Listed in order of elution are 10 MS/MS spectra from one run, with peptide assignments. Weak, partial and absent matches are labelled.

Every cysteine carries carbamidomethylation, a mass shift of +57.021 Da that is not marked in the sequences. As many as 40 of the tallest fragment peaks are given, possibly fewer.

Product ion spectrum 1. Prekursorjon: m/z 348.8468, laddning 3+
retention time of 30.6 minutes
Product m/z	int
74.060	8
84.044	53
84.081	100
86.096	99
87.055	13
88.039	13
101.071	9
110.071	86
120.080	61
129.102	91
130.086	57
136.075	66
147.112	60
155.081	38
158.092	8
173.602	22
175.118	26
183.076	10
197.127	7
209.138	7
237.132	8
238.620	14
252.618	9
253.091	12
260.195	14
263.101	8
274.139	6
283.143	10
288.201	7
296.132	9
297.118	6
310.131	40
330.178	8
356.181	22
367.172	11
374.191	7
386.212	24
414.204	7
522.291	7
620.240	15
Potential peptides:
* QANAHDFIK picked at isotope +1 | firm, 98%
Assignments:
74.060 → y1^2+
84.044 → imm Q-17
84.081 → imm K-17
86.096 → imm L/I
87.055 → imm N
88.039 → imm D
101.071 → a1
110.071 → imm H
120.080 → imm F
129.102 → y1-18
130.086 → y1-17
147.112 → y1
183.076 → b2-17
252.618 → b5-18^2+
253.091 → int HD
260.195 → y2
263.101 → int DF
296.132 → b3-18
297.118 → b3-17
310.131 → b6-18^2+
330.178 → y5^2+
367.172 → b4-18
414.204 → y7-17^2+
522.291 → y4
620.240 → b6-17

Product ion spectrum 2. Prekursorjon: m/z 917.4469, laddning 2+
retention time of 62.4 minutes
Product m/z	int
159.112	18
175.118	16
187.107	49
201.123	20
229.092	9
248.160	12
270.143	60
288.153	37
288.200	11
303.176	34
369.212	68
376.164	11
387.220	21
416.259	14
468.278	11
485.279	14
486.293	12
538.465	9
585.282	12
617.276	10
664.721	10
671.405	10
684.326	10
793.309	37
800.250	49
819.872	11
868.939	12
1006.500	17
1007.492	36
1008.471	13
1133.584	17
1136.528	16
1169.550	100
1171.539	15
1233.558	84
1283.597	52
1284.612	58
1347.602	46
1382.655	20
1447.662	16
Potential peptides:
* SVTVVNPEDNM[Oxidation]NTIAGR picked at isotope +1 | firm, 98%
Assignments:
159.112 → a2
175.118 → y1
187.107 → b2
201.123 → int VT
270.143 → b3-18
288.153 → b3
303.176 → y3
369.212 → b4-18
387.220 → b4
416.259 → y4
468.278 → b5-18
486.293 → b5
585.282 → y11-64^2+
617.276 → y11^2+
1169.550 → y11-64
1233.558 → y11
1283.597 → y12-64
1347.602 → y12
1382.655 → y13-64

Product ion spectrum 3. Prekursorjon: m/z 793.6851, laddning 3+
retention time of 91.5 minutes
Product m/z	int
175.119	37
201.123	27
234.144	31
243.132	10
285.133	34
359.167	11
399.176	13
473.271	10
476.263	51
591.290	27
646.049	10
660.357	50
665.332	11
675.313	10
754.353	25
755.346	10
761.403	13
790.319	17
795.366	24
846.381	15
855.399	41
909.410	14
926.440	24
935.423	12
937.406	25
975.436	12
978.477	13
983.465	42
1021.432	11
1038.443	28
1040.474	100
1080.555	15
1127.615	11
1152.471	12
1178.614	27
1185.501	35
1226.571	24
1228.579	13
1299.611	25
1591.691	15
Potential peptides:
* FHNLYSM[Oxidation]ENWGGATYDVAMR picked at isotope +1 | firm, 99%
Assignments:
175.119 → y1
285.133 → b2
399.176 → b3
476.263 → y4
591.290 → y5
675.313 → b5
754.353 → y6
855.399 → y7
926.440 → y8
983.465 → y9
1038.443 → b8
1040.474 → y10
1152.471 → b9
1226.571 → y11

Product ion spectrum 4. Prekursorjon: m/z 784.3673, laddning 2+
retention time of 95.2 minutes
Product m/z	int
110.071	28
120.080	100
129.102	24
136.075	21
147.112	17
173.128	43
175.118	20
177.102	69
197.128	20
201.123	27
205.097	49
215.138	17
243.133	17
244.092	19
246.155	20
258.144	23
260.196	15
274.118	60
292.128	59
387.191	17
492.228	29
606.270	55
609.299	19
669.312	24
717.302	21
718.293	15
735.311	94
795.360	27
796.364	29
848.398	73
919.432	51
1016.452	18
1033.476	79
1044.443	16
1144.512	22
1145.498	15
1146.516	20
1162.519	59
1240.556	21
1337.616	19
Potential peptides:
* GFSLENAIENSEEK picked at isotope +1 | firm, 99%
Assignments:
120.080 → imm F
129.102 → y1-18
147.112 → y1
173.128 → int SL-28
177.102 → a2
201.123 → int SL
205.097 → b2
215.138 → int LE-28
243.133 → int LE
244.092 → int EN
258.144 → y2-18
274.118 → b3-18
292.128 → b3
492.228 → y4
606.270 → y5
717.302 → y6-18
718.293 → y6-17
735.311 → y6
848.398 → y7
919.432 → y8
1016.452 → y9-17
1033.476 → y9
1144.512 → b11-18
1145.498 → b11-17

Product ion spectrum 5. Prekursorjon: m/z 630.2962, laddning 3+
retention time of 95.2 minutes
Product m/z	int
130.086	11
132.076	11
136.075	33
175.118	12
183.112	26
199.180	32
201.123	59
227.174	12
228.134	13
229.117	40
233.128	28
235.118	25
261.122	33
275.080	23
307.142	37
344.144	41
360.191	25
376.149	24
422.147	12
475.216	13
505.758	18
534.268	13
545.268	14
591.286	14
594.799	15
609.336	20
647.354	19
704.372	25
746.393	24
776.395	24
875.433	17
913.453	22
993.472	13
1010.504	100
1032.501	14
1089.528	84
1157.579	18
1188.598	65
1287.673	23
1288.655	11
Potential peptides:
* LDDINCFPHELNLCK picked at isotope +1 | firm, 98%
Assignments:
130.086 → y1-17
201.123 → a2
229.117 → b2
307.142 → y2
344.144 → b3
422.147 → int NCF
505.758 → y8^2+
534.268 → y4
591.286 → int PHELN
647.354 → y5
704.372 → int PHELNL
776.395 → y6
913.453 → y7
993.472 → y8-17
1010.504 → y8
1157.579 → y9

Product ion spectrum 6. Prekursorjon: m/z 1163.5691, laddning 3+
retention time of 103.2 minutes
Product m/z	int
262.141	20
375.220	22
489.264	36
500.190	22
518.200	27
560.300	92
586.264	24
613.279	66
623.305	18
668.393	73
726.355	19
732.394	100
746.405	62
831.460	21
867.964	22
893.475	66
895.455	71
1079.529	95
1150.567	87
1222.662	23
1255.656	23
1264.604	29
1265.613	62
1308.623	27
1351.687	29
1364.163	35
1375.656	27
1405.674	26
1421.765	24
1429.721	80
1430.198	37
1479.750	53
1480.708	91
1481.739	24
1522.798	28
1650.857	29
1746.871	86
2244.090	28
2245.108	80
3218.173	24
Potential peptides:
* ACANTIIEENKPGETIGPISQN[Deamidated]AGEFSVANLDK | tentative, 45%
* ACANTIIEEN[Deamidated]KPGETIGPISQNAGEFSVANLDK | speculative, 25%
* ACANTIIEENKPGETIGPISQ[Deamidated]NAGEFSVANLDK | speculative, 5%
Assignments, assuming the first:
262.141 → y2
375.220 → y3
489.264 → y4
500.190 → b5-18
518.200 → b5
560.300 → y5
613.279 → b6-18
726.355 → b7-18
746.405 → y7
893.475 → y8
1079.529 → y10
1150.567 → y11
1265.613 → y12
1308.623 → y25^2+
1364.163 → y26-18^2+
1375.656 → y13-18
1429.721 → y27^2+
1480.708 → y14
2245.108 → y22

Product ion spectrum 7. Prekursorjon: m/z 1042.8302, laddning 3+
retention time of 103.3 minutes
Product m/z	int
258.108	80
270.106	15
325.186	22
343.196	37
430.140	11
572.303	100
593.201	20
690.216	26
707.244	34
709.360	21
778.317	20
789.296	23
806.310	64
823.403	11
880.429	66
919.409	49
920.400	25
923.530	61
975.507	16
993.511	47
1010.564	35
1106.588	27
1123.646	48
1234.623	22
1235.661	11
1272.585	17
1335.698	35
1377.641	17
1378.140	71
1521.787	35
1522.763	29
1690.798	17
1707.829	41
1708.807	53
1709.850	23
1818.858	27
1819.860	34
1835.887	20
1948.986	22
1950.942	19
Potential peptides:
* EAGLPDGCYNVIQGEGETGALLGNHPDVNK picked at isotope +2 | good, 85%
Assignments:
258.108 → b3
270.106 → int PDG
343.196 → y3-17
430.140 → int PDGC
572.303 → y5
593.201 → int PDGCY
707.244 → int PDGCYN
709.360 → y6
823.403 → y7
880.429 → y8
975.507 → y9-18
993.511 → y9
1106.588 → y10
1335.698 → y13
1377.641 → y26^2+
1378.140 → y26^2+ isotope
1690.798 → y17-17
1707.829 → y17
1818.858 → y18-17
1819.860 → y18-17 isotope
1835.887 → y18
1948.986 → y19

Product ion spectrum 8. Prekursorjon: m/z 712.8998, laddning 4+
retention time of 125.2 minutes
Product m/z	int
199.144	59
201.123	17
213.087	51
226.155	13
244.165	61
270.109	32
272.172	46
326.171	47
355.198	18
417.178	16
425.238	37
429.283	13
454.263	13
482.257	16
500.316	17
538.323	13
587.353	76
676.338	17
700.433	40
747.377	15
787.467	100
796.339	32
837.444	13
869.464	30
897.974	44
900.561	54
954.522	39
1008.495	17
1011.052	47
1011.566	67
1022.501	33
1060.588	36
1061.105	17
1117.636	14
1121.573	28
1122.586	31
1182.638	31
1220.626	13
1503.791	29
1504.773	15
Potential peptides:
* VVFGPDLVILGPHENFNVLSLSAGKPK picked at isotope +1 | firm, 99%
Assignments:
199.144 → b2
201.123 → int LS
213.087 → int PD
226.155 → y2-18
244.165 → y2
270.109 → int GPD
326.171 → int PDL
417.178 → int FGPD
425.238 → int PDLV
429.283 → y4
500.316 → y5
538.323 → int PDLVI
587.353 → y6
700.433 → y7
787.467 → y8
869.464 → y16^2+
897.974 → y17^2+
900.561 → y9
954.522 → y18^2+
1011.052 → y19^2+
1060.588 → y20^2+
1122.586 → b21-17^2+
1503.791 → y14

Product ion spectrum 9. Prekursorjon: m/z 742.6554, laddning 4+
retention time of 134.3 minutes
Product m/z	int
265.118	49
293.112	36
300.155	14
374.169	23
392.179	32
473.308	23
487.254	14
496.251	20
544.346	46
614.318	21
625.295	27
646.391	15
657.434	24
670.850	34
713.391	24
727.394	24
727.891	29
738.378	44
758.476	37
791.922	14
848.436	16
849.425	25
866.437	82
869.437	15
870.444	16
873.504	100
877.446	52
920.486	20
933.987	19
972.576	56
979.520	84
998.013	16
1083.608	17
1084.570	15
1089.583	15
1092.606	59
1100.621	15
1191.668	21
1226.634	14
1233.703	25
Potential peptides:
* KVFASISDQLHNIQDGLQVDTLANVLK picked at isotope +1 | firm, 99%
Assignments:
473.308 → y4
544.346 → y5
646.391 → b6
657.434 → y6
670.850 → b12^2+
727.394 → b13^2+
727.891 → b13^2+ isotope
758.476 → y7
873.504 → y8
877.446 → b16^2+
933.987 → b17^2+
972.576 → y9
998.013 → b18^2+
1083.608 → y10-17
1089.583 → b10
1100.621 → y10
1226.634 → b11

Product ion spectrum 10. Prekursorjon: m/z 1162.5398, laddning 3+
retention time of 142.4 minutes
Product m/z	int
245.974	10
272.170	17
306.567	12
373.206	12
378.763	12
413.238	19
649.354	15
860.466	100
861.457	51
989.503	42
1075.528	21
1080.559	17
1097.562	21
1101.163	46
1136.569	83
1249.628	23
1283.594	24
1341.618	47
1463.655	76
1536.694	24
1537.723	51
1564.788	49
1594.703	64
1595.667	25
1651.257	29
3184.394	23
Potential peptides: no reliable match

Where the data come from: Source organism: Mytilus edulis. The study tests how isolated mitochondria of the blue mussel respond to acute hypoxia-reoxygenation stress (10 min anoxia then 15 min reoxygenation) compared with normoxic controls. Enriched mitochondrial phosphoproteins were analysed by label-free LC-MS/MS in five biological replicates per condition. Sample conditions: material: digestive gland mitochondria; extract: phosphoprotein enrichment; treatment: normoxic control. Proteins were digested with trypsin. Tandem mass spectra were obtained on Q Exactive.